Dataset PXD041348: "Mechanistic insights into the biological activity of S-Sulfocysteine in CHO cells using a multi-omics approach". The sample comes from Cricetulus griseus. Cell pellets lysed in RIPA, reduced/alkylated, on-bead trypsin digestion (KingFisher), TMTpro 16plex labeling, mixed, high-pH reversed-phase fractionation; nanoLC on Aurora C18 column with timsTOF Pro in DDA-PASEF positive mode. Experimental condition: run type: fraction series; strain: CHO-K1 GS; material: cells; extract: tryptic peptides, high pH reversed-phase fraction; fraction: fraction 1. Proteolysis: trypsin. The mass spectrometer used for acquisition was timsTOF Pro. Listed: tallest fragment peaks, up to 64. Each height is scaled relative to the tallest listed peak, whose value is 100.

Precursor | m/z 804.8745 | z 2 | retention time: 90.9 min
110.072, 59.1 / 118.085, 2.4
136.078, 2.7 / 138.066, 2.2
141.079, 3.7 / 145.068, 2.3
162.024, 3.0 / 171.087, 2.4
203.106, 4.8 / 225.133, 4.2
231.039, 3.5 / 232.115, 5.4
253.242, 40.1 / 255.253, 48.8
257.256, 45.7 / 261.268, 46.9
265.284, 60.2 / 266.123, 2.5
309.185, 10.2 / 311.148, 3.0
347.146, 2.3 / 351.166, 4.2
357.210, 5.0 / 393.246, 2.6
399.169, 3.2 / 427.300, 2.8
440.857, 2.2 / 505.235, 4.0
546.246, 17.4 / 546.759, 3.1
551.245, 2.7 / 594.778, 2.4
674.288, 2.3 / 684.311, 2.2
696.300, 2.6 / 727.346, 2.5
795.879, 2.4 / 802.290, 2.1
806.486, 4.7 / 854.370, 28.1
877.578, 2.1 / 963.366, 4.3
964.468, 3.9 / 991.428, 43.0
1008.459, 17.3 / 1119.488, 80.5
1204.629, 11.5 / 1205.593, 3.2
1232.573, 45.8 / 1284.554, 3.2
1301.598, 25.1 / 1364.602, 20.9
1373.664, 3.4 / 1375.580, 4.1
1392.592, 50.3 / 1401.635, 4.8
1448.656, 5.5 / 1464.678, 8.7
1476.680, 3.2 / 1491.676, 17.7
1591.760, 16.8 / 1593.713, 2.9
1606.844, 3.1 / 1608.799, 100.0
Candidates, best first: {"[+304.2071]-MC[+57.0215]EEHQLC[+57.0215]VV": "95%"}
Modifications: a TMTpro tag on the N-terminus, carbamidomethylation on C2 and carbamidomethylation on C8; Precursor mass error: -5.4 ppm; Explained intensity: 38%; Cleavages seen: 6 of 9; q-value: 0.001; Neutral mass: 1607.734 Da
Annotation: imm. H (110.072), y1 (118.085), b6-H2O²⁺ (551.245), prec-H2O²⁺ (795.879), b4 (854.370), b5 (991.428), b6 (1119.488), b7 (1232.573), a8 (1364.602), b8-NH3 (1375.580), b8 (1392.592), b9 (1491.676)